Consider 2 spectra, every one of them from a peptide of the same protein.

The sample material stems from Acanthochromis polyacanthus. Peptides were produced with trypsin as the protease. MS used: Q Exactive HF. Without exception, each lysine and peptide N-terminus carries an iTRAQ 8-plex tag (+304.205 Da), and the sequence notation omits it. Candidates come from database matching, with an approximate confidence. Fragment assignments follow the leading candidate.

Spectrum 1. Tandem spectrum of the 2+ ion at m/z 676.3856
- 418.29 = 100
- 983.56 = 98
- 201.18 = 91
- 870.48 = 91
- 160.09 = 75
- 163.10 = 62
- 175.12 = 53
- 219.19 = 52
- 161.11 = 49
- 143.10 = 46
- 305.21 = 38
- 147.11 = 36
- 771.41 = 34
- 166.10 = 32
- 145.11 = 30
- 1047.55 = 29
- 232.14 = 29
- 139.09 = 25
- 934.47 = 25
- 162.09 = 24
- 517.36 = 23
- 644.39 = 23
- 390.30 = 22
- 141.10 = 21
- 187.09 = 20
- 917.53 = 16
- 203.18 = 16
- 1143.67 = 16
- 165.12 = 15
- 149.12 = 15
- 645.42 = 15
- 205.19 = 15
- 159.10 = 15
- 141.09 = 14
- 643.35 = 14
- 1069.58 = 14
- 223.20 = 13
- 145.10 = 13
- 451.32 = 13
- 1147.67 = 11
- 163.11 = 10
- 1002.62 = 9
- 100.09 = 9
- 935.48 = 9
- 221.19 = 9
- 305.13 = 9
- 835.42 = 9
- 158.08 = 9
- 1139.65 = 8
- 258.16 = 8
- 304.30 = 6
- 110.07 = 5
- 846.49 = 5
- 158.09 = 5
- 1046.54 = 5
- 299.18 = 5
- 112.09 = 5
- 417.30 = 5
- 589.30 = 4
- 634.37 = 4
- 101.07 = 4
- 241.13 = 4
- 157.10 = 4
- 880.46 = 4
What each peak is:
101.07: immonium Q
112.09: immonium R-NH3
158.09: y1-NH3
175.12: y1
258.16: y2-CH4SO
305.13: y2-NH3
305.21: intact tag
390.30: a1
418.29: b1
517.36: b2
643.35: y6-CH4SO
644.39: precursor-CH4SO(2+)
645.42: b3
771.41: y7-CH4SO
835.42: y7
846.49: b5
870.48: y8-CH4SO
917.53: b6
934.47: y8
Best match: IVQSNAIM[+15.9949]R
Estimated confidence: 99%

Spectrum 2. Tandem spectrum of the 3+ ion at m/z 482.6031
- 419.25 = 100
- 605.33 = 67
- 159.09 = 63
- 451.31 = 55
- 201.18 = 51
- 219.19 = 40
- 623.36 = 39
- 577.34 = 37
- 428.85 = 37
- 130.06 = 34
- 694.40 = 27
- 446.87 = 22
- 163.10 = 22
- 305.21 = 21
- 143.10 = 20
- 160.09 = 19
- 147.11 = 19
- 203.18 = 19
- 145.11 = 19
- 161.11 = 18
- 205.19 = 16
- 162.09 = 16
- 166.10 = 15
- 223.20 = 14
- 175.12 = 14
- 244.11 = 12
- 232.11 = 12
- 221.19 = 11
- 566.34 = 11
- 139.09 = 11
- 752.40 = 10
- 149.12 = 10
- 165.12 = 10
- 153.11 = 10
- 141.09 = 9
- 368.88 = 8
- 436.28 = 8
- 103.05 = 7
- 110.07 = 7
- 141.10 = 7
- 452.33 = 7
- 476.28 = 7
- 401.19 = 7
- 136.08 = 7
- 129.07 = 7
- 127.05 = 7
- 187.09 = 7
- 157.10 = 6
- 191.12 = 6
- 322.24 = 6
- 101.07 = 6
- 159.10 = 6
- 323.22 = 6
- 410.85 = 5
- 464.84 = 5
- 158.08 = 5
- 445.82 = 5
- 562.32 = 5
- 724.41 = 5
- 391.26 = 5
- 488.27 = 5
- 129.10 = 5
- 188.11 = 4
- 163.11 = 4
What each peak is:
159.09: immonium W
305.21: intact tag
391.26: a1
419.25: b1
451.31: y1
566.34: y2
577.34: a2
605.33: b2
623.36: y3
694.40: y4
724.41: a3
752.40: b3
Best match: NWFAGDK
Estimated confidence: 99%

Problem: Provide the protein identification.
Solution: glutathione transferase (A0A3Q1EE70).

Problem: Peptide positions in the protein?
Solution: IVQSNAIMR (197-205), NWFAGDK (272-278).

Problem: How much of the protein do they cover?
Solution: They account for 16 of the protein's 347 residues (5%).